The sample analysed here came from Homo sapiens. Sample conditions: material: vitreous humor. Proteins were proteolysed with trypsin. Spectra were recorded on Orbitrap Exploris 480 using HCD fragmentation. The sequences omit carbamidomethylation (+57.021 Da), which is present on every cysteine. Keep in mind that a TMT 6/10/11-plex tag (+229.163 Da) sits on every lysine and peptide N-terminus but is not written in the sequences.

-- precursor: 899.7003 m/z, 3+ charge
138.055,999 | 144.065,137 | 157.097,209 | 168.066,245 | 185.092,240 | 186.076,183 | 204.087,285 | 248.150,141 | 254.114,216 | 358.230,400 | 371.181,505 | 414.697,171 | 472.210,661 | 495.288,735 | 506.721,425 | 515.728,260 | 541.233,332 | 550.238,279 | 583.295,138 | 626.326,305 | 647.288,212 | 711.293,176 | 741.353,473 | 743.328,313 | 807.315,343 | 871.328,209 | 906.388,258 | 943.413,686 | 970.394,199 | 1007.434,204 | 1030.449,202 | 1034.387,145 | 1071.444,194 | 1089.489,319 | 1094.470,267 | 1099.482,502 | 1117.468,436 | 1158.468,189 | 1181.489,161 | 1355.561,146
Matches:
1. QHMDSDSSPSSSSTYCNQM(+15.99)M(+15.99)R	near certain
Molecular formula: C101[13C]4H166N31[15N]O43S4
Calculated mass: 2696.0774 Da
Intensity explained: 59%
Bonds covered: 11 of 20
Precursor neutral mass: 2696.079 Da
Identified fragments: 157.097 is internal-SP-CO; 185.092 is internal-SP; 248.150 is b2++; 358.230 is b1+; 371.181 is b4++; 414.697 is b5++; 472.210 is b6++; 495.288 is b2+; 506.721 is b7-H2O++; 515.728 is b7++; 550.238 is b8-H2O++; 626.326 is b3+; 711.293 is y5+; 741.353 is b4+; 871.328 is y6+; 943.413 is b6+; 970.394 is y7-CH4SO+; 1030.449 is b7+; 1034.387 is y7+; 1089.489 is a8+; 1117.468 is b8+; 1158.468 is y9-CH4SO+